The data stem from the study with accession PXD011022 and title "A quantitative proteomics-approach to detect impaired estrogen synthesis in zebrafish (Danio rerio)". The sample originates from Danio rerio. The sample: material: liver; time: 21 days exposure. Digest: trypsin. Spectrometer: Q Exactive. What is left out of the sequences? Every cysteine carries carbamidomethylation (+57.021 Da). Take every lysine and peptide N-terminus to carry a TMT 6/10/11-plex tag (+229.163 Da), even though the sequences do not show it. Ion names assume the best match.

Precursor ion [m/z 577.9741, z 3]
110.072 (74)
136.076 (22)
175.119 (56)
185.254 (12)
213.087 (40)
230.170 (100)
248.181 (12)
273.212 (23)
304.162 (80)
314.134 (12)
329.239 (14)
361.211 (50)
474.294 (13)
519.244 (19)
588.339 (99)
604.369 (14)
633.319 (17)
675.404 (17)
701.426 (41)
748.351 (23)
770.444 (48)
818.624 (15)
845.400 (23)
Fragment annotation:
| m/z | ion |
|---|---|
| 175.119 | y1 +R |
| 304.162 | y2 +E |
| 633.319 | y5 +TID |
| 748.351 | y6 +D |
| 845.400 | y7 +P |
| 361.211 | b1 +M |
| 474.294 | b2 +I |
| 588.339 | b3 +N |
| 701.426 | b4 +L |
| 770.444 | b5-18 |
| 213.087 | internal PD |
| 314.134 | internal PDT |
| 230.170 | whole tag |
Likeliest peptide: MINLSVPDTIDER (99%)
Neutral mass: 1730.900 Da
Stretches of unproven order: S5-V6, T9-D11